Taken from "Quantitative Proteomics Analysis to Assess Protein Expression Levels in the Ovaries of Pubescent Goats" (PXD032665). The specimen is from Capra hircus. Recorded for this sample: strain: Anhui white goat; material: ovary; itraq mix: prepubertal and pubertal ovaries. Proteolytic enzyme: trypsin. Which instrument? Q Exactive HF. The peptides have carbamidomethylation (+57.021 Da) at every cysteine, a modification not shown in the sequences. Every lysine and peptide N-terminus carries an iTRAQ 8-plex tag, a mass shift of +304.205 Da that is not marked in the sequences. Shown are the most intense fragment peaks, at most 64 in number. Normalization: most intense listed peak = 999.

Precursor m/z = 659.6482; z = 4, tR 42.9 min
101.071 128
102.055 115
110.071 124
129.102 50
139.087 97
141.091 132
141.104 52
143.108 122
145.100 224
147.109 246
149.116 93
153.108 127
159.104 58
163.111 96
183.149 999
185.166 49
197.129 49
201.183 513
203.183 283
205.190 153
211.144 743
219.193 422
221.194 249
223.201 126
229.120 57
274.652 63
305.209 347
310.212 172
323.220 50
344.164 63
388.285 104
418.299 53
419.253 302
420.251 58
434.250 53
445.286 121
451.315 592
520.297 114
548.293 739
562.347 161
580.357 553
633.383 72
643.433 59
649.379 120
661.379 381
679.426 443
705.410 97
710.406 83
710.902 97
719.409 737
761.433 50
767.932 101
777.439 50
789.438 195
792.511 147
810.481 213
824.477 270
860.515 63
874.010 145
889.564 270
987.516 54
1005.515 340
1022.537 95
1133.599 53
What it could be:
- NELQTDKPIVPLVEK (confidence 0.99)
Mods: only the fixed ones
Molecular formula: C98[13C]21H203N28[15N]3O34
Monoisotopic mass: 2634.5724 Da
Mass error: -3.3 ppm
Explained intensity: 67%
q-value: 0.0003
Protein match: Sugar phosphate phosphatase (ARMT1, A0A8C2RVX4)
Residues: 73-87
Order taken from the database: T5-D6
Fragment ions: internal PI-CO at 183.149 | internal PI at 211.144 | b2 at 548.293 | b7++ at 719.409 | y1 at 451.315 | y2 at 580.357 | y3 at 679.426 | b3 at 661.379 | cleaved tag at 305.209 | b6 at 1005.515 | b1 at 419.253 | y5 at 889.564 | b9++ at 824.477 | b4 at 789.438 | internal PIV at 310.212 | y2-H2O at 562.347 | y4 at 792.511 | b10++ at 874.010 | immonium Q at 101.071 | y5++ at 445.286 | internal TDK at 649.379 | immonium E at 102.055 | a2 at 520.297 | b8++ at 767.932 | b7-NH3++ at 710.902 | b7-H2O++ at 710.406 | a3 at 633.383 | internal VE at 229.120 | internal QTDK at 777.439 | internal VP at 197.129